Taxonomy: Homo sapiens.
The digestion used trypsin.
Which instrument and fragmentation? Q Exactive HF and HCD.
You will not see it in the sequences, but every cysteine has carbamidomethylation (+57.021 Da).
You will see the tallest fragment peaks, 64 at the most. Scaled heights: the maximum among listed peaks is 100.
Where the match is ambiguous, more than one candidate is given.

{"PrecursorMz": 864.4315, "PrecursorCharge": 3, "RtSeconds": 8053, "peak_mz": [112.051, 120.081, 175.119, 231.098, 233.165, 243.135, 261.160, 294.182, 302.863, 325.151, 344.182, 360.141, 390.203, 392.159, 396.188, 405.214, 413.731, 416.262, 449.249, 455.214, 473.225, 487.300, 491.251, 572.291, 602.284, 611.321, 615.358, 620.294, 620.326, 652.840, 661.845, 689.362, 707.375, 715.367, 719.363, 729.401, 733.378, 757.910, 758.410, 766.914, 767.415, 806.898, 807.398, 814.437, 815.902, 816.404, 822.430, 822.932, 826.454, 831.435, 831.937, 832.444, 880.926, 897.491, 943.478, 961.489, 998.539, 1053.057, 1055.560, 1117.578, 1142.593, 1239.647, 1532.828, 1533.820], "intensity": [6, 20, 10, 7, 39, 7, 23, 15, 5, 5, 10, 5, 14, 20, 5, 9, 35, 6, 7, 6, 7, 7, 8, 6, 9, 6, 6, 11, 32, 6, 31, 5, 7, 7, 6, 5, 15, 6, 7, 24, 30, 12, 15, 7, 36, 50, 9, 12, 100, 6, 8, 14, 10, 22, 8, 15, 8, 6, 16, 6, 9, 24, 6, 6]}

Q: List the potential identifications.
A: FLETELVEPLT(+79.97)PSGTAPNQAQLR 0.99

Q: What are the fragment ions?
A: 175.119 -> y1 +R | 416.262 -> y3 +QL | 487.300 -> y4 +A | 615.358 -> y5 +Q | 729.401 -> y6 +N | 826.454 -> y7 +P | 413.731 -> y7 2+ | 897.491 -> y8 +A | 449.249 -> y8 2+ | 998.539 -> y9 +T | 1055.560 -> y10 +G | 1142.593 -> y11 +S | 1239.647 -> y12 +P | 620.326 -> y12 2+ | 815.902 -> y15 2+ +PLT(+79.97) | 261.160 -> b2 +FL | 390.203 -> b3 +E | 491.251 -> b4 +T | 620.294 -> b5 +E | 733.378 -> b6 +L | 832.444 -> b7 +V | 961.489 -> b8 +E | 405.214 -> y7-NH3 2+ | 611.321 -> y12-H2O 2+ | 661.845 -> y13-H3PO4 2+ | 1532.828 -> y15-H3PO4 | 766.914 -> y15-H3PO4 2+ | 806.898 -> y15-H2O 2+ | 831.435 -> y16-H3PO4 2+ | 602.284 -> b5-H2O | 715.367 -> b6-H2O | 814.437 -> b7-H2O | 943.478 -> b8-H2O | 233.165 -> a2 | 231.098 -> int(ET) | 243.135 -> int(LE) | 344.182 -> int(LET) | 360.141 -> int(ETE) | 392.159 -> int(PLT(+79.97)) | 473.225 -> int(LETE) | 120.081 -> imm F | 767.415 -> y15-H3PO4 2+ 13C | 807.398 -> y15-H2O 2+ 13C | 816.404 -> y15 2+ 13C | 831.937 -> y16-H3PO4 2+ 13C | 1533.820 -> y15-H3PO4 13C